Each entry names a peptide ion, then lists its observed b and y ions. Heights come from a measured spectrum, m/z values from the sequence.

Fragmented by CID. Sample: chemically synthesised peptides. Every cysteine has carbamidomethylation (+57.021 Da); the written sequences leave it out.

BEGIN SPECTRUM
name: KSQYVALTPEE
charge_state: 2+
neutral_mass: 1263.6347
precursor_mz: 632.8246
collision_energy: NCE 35
m/z (Th) & Rel. Int. & label \\
277.103 & 20 & y2 \\
374.156 & 730 & y3 \\
475.203 & 510 & y4 \\
507.256 & 20 & b4 \\
559.298 & 90 & b10++ \\
588.288 & 70 & y5 \\
606.325 & 310 & b5 \\
659.325 & 200 & y6 \\
677.362 & 90 & b6 \\
758.393 & 40 & y7 \\
790.446 & 600 & b7 \\
891.493 & 1000 & b8 \\
921.456 & 10 & y8 \\
1117.589 & 60 & b10 \\
END SPECTRUM

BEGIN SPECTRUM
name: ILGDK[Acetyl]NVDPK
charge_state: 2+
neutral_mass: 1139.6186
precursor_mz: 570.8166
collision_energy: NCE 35
m/z (Th) & Rel. Int. & label \\
227.175 & 160 & b2 \\
244.166 & 520 & y2 \\
284.197 & 20 & b3 \\
359.193 & 90 & y3 \\
399.224 & 50 & b4 \\
458.261 & 140 & y4 \\
514.275 & 230 & y9++ \\
683.372 & 10 & b6 \\
742.409 & 100 & y6 \\
782.441 & 90 & b7 \\
857.436 & 40 & y7 \\
897.468 & 960 & b8 \\
914.458 & 1000 & y8 \\
1027.542 & 30 & y9 \\
END SPECTRUM

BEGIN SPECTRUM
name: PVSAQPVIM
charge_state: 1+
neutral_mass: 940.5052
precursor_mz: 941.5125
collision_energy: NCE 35
m/z (Th) & Rel. Int. & label \\
284.160 & 20 & b3 \\
355.198 & 40 & b4 \\
459.264 & 230 & y4 \\
483.256 & 710 & b5 \\
580.309 & 40 & b6 \\
587.322 & 60 & y5 \\
658.359 & 10 & y6 \\
679.377 & 360 & b7 \\
745.391 & 20 & y7 \\
792.461 & 1000 & b8 \\
END SPECTRUM

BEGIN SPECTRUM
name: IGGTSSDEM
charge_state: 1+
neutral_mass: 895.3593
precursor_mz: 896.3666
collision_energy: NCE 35
m/z (Th) & Rel. Int. & label \\
329.182 & 43 & b4 \\
394.128 & 106 & y3 \\
416.214 & 85 & b5 \\
481.160 & 64 & y4 \\
503.246 & 85 & b6 \\
568.192 & 362 & y5 \\
618.273 & 1000 & b7 \\
669.240 & 149 & y6 \\
726.261 & 638 & y7 \\
747.316 & 1000 & b8 \\
783.283 & 340 & y8 \\
END SPECTRUM